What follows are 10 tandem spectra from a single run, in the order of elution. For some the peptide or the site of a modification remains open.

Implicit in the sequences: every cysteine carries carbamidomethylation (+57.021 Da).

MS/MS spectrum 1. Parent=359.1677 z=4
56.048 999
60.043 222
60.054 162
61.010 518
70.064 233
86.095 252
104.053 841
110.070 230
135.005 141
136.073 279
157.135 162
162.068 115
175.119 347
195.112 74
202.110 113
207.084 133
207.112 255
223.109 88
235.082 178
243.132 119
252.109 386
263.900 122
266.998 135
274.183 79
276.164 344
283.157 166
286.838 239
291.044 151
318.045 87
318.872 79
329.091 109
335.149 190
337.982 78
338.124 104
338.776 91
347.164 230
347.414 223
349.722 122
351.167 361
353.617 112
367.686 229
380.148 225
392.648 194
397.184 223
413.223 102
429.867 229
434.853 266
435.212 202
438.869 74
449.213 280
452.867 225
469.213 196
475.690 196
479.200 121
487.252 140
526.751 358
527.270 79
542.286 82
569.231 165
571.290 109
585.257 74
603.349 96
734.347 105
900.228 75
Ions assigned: 175.119 y(1), 276.164 y(2), 413.223 y(3), 207.112 y(3)(2+), 571.290 y(5), 734.347 y(6), 367.686 y(6)(2+), 449.213 y(7)(2+), 351.167 y(9)(3+), 475.690 b(8)(2+), 469.213 y(8)-17(2+), 60.043 imm S, 70.064 imm P, 104.053 imm M, 110.070 imm H, 136.073 imm Y
Peptide matches: {"MNHPGYYSAHTR": "high, 99%"}

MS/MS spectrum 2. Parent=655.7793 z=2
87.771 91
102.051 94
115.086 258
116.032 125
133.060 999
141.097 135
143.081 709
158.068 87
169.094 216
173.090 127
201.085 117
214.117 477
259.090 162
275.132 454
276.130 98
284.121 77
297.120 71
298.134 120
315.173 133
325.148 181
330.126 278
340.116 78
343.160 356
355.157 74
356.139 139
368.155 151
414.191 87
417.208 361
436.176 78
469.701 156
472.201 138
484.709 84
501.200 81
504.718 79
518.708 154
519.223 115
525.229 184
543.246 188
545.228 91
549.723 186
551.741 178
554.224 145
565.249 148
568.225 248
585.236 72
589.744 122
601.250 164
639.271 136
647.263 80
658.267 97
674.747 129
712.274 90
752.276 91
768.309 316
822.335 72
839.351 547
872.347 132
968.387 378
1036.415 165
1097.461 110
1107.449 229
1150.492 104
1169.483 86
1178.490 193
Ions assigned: 133.060 y(1), 275.132 y(3), 417.208 y(5), 568.225 y(6), 639.271 y(7), 768.309 y(8), 839.351 y(9), 968.387 y(10), 143.081 b(2), 214.117 b(3), 343.160 b(4), 472.201 b(5), 543.246 b(6), 1036.415 b(11), 1107.449 b(12), 1178.490 b(13), 116.032 y(1)-17, 325.148 b(4)-18, 525.229 b(6)-18, 115.086 a(2), 1150.492 a(13), 647.263 precursor-17(2+), 173.090 int. AE-28, 201.085 int. AE, 259.090 int. EE, 330.126 int. AEE
Peptide matches: {"AAAEEAEAEAAAAN plus a sodium ion in place of a proton (+21.982 Da), site not determined": "fairly high, 90%"}

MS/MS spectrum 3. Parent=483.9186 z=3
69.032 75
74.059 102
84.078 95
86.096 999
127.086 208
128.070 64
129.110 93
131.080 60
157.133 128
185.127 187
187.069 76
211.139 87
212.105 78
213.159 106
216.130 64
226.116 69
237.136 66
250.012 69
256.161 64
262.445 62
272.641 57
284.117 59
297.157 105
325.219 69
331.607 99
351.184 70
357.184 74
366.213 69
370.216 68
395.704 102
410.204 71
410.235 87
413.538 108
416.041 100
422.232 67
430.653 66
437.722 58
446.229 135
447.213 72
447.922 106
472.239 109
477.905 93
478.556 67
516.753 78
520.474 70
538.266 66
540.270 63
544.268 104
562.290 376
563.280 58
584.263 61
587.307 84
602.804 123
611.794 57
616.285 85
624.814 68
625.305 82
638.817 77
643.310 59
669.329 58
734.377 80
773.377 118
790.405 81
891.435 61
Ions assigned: none
Peptide matches: unassigned

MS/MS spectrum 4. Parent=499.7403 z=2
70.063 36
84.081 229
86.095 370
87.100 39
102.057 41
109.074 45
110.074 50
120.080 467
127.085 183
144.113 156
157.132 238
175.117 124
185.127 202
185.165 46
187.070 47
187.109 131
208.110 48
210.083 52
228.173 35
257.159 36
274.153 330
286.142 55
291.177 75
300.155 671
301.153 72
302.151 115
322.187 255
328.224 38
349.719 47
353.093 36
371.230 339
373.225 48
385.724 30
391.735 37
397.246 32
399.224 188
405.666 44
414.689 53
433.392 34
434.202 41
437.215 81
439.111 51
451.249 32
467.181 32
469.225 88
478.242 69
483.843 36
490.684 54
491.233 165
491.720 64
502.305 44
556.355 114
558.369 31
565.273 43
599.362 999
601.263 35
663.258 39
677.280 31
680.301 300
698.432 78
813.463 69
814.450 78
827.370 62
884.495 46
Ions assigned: 175.117 y(1), 322.187 y(2), 437.215 y(3), 565.273 y(4), 680.301 y(5), 827.370 y(6), 434.202 b(3), 677.280 b(5), 302.151 b(2)-17, 144.113 a(1), 291.177 a(2), 491.233 precursor-17(2+), 120.080 imm F
Peptide matches: {"K(+43.01)FDQDFR": "fairly high, 90%"}

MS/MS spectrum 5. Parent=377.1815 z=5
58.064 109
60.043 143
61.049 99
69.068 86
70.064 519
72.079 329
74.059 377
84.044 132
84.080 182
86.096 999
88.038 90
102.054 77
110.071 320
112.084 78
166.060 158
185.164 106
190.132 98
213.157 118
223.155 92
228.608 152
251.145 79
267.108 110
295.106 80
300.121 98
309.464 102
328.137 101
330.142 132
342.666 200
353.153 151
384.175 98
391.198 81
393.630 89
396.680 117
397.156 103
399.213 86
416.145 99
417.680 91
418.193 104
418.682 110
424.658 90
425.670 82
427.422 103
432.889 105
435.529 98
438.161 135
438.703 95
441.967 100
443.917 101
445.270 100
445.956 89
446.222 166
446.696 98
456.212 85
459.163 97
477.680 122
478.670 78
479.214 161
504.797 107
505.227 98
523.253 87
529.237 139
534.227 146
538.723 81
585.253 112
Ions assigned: none
Peptide matches: no peptide assigned

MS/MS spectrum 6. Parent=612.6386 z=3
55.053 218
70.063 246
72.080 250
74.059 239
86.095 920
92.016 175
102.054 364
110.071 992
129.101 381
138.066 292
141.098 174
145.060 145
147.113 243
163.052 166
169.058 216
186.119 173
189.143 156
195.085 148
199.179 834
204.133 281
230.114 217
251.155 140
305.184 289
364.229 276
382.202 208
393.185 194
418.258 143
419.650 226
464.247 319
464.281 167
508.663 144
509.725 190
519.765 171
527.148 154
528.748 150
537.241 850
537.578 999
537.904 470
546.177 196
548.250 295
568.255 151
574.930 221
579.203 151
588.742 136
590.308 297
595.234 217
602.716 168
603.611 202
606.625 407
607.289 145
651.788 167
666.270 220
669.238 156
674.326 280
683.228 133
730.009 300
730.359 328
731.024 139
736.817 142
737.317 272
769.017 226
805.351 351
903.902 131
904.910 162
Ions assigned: 147.113 y(1), 74.059 y(1)(2+), 204.133 y(2), 305.184 y(3), 418.258 y(4), 590.308 y(6), 464.247 y(9)(2+), 736.817 y(14)(2+), 805.351 y(15)(2+), 574.930 y(16)(3+), 364.229 b(3), 129.101 y(1)-18, 519.765 y(10)-18(2+), 199.179 a(2), 606.625 precursor-18(3+), 86.095 imm L/I, 102.054 imm E, 110.071 imm H
Peptide matches: {"LIHGEDDEHSLDGITGK": "fairly high, 90%"}

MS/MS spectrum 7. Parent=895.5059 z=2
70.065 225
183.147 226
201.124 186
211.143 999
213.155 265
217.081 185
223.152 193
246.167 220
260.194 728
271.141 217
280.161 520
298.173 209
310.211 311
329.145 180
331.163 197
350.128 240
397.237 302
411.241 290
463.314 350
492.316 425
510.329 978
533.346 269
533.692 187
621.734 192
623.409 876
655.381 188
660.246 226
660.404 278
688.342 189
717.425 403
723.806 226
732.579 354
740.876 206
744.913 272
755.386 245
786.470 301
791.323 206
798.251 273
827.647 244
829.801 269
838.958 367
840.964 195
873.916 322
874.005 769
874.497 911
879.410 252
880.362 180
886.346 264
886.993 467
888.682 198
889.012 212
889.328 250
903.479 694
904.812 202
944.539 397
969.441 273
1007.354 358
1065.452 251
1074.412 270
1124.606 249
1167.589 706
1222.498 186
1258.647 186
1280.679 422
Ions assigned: 260.194 y(2), 660.404 y(5), 717.425 y(6), 903.479 y(8), 1167.589 y(10), 1280.679 y(11), 838.958 y(15)(2+), 211.143 b(2), 310.211 b(3), 510.329 b(5), 623.409 b(6), 786.470 b(7), 944.539 b(9), 1258.647 b(12), 492.316 b(5)-18, 183.147 a(2), 886.993 precursor-17(2+), 201.124 int. VT, 280.161 int. PVT-18, 298.173 int. PVT, 70.065 imm P
Peptide matches: {"LPVTVIYTGEGQTK(+43.01)LK": "fairly high, 85%"}

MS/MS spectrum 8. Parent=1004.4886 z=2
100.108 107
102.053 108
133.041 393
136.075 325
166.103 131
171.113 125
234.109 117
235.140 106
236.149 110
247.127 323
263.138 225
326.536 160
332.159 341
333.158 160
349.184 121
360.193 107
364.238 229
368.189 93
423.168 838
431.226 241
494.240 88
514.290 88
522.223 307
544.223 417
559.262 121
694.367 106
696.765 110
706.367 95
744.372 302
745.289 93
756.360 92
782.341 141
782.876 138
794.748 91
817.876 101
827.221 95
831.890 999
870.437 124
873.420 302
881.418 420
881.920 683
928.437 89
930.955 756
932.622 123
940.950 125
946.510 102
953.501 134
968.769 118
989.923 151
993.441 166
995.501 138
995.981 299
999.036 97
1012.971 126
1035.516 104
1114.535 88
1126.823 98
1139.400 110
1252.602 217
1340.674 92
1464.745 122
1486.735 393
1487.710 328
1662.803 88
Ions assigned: none
Peptide matches: unidentified

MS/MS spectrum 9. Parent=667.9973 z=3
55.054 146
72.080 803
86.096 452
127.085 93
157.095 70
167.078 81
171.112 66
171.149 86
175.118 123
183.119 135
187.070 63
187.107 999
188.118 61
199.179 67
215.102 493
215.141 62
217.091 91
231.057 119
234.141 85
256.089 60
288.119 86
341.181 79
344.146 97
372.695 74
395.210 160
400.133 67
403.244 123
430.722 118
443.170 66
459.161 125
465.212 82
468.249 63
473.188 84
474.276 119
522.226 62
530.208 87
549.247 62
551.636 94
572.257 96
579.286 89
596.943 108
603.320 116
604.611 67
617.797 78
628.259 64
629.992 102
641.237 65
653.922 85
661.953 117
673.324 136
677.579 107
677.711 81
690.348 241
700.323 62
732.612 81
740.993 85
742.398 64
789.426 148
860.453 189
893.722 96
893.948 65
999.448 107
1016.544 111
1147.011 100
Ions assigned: 175.118 y(1), 403.244 y(3), 474.276 y(4), 603.320 y(5), 690.348 y(6), 789.426 y(7), 395.210 y(7)(2+), 860.453 y(8), 1016.544 y(10), 215.102 b(2), 344.146 b(3), 572.257 b(5), 673.324 y(6)-17, 187.107 a(2), 171.112 int. IG, 187.070 int. DA, 288.119 int. SEA, 473.188 int. EDID, 72.080 imm V, 86.096 imm L/I
Peptide matches: {"DVEDIDDAIGVAVSEAGK(+43.01)R": "fairly high, 90%"}

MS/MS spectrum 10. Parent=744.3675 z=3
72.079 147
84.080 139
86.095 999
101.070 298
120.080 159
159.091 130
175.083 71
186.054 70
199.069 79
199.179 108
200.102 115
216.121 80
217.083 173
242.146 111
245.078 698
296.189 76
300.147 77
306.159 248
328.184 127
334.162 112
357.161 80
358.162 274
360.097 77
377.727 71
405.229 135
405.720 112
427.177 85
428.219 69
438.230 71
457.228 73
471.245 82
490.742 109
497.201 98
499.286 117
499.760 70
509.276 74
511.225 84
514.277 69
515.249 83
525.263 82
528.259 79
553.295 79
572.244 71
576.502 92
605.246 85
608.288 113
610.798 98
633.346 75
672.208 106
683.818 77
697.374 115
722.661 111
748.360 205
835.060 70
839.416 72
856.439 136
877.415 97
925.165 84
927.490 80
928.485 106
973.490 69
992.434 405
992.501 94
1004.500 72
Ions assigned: 306.159 y(2), 405.229 y(3), 633.346 y(5), 748.360 y(6), 877.415 y(7), 992.434 y(8), 245.078 b(2), 358.162 b(3), 457.228 b(4), 856.439 b(7), 927.490 b(8), 499.760 b(9)(2+), 608.288 y(10)-18(2+), 839.416 b(7)-17, 217.083 a(2), 200.102 int. AQ, 499.286 int. IVDK(+43.01), 72.079 imm V, 86.095 imm L/I, 101.070 imm Q
Peptide matches: {"DEIVDK(+43.01)LAAQIDEDDLVMR": "fairly high, 90%"}

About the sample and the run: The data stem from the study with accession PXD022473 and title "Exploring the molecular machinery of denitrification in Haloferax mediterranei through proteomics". The sample was taken from Haloferax mediterranei ATCC 33500. Recorded for this sample: strain: R-4 (ATCC 33500); material: membrane fraction (detergent micelles); genotype: wild type; treatment: anaerobic with 50 mM nitrate (denitrifying); time: 6 days anaerobic incubation; medium: 20% salt water with 0.5% yeast extract; extract: Triton X-100 solubilised membrane proteins; method: reversed-phase peptide LC, positive ESI QTOF, Auto MS/MS. For digestion, trypsin was used. Ions fragmented via CID.